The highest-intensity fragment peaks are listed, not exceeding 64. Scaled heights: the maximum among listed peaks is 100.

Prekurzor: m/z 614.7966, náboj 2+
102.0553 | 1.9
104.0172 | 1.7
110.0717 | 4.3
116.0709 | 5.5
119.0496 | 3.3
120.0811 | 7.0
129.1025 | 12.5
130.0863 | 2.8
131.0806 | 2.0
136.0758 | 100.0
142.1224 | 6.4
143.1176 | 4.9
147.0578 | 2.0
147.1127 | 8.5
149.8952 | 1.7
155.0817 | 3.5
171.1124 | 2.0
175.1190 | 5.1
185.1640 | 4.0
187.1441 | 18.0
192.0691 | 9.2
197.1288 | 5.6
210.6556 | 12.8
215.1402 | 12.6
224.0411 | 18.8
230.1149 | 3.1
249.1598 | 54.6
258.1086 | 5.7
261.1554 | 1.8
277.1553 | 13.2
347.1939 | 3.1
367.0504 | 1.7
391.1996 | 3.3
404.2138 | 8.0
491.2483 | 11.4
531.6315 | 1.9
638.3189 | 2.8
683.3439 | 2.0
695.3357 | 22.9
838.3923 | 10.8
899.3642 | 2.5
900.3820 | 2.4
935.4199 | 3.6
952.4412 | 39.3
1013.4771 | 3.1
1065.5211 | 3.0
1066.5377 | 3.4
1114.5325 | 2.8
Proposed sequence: YLNE[Methyl]GFSGGE[Methyl]K (strong, 90%)
Monoisotopic mass: 1227.5772 Da
Matched intensity: 68%
Organism: Bacillus subtilis
Order not fixed by the main ion series: G9-E10
Explained peaks:
- imm(F), 120.0811
- y1-H2O, 129.1025
- y1-NH3, 130.0863
- imm(Y), 136.0758
- y1, 147.1127
- internal-NE[Methyl]-CO, 230.1149
- a2, 249.1598
- internal-NE[Methyl], 258.1086
- b2, 277.1553
- y3, 347.1939
- b3, 391.1996
- y4, 404.2138
- y5, 491.2483
- y6, 638.3189
- y7, 695.3357
- y8, 838.3923
- y9-NH3, 935.4199
- y9, 952.4412
- y10, 1065.5211

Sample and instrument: The sample is from Bacillus subtilis subsp. subtilis str. 168. Experimental condition: strain: 168. The protease used was trypsin. Tandem mass spectra were obtained on Q Exactive.